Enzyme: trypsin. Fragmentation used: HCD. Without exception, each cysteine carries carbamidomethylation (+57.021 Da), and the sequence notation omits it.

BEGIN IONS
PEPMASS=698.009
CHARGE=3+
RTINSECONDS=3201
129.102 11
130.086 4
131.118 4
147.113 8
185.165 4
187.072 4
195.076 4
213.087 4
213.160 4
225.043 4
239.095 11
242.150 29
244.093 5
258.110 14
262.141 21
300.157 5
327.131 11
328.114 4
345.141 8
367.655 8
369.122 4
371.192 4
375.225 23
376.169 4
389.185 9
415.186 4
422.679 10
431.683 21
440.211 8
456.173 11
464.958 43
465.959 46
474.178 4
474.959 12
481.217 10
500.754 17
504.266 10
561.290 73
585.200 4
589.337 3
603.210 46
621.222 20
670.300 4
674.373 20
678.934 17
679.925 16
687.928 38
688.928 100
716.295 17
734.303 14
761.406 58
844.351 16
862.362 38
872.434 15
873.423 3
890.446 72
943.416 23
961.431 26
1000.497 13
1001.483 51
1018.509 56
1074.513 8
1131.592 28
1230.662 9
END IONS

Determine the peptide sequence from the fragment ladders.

A precursor at m/z 698.009 with charge 3+ means a neutral mass of 2091.005 Da.

The y series goes from the C-terminus, and its starting value is water plus a proton (19.018):
y1 147.113: +128.095 = K
y2 262.141: +115.028 = D
y3 375.225: +113.084 = L/I
y4 504.266: +129.041 = E
y5 561.290: +57.024 = G
y6 674.373: +113.083 = L/I
y7 761.406: +87.033 = S
y8 890.446: +129.040 = E
y9 1018.509: +128.063 = Q
y10 1131.592: +113.083 = L/I
y11 1230.662: +99.070 = V
Delta mass, final y ion to intact peptide (MH+): 861.35 = a stretch of undetermined residues

With a proton (1.007) as the starting point, the b ladder from the N-terminus reads:
b? 621.222: +620.215 = a stretch of undetermined residues
b? 734.303: +113.081 = L/I
b? 862.362: +128.059 = Q
b? 961.431: +99.069 = V
b? 1074.513: +113.082 = L/I

Combined: (620.215 Da)LQVLQESLGELDK. These steps give only the mass of each gap. Mass does not tell L from I, so L stands for either.

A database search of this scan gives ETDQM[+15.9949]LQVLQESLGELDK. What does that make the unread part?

ETDQM[+15.9949] accounts for the 620.215 gap (calc. 620.211).
Whole peptide: calculated 2091.004 Da, measured 2091.005.

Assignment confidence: almost certain, 99%
Matched peaks:
147.113 → y1
262.141 → y2
375.225 → y3
504.266 → y4
561.290 → y5
674.373 → y6
761.406 → y7
890.446 → y8
1018.509 → y9
1131.592 → y10
1230.662 → y11
621.222 → b5
734.303 → b6
862.362 → b7
961.431 → b8
1074.513 → b9
129.102 → y1-H2O
130.086 → y1-NH3
872.434 → y8-H2O
873.423 → y8-NH3
1000.497 → y9-H2O
1001.483 → y9-NH3
500.754 → y9-H2O^2+
213.087 → b2-H2O
328.114 → b3-H2O
456.173 → b4-H2O
603.210 → b5-H2O
716.295 → b6-H2O
844.351 → b7-H2O
943.416 → b8-H2O
185.165 → internal-VL-CO
187.072 → internal-GE
213.160 → internal-VL
242.150 → internal-LQ
244.093 → internal-DQ
258.110 → internal-QE
300.157 → internal-LGE
327.131 → internal-TDQ-H2O
345.141 → internal-TDQ
371.192 → internal-LQE
389.185 → internal-QM[+15.9949]L
415.186 → internal-GELD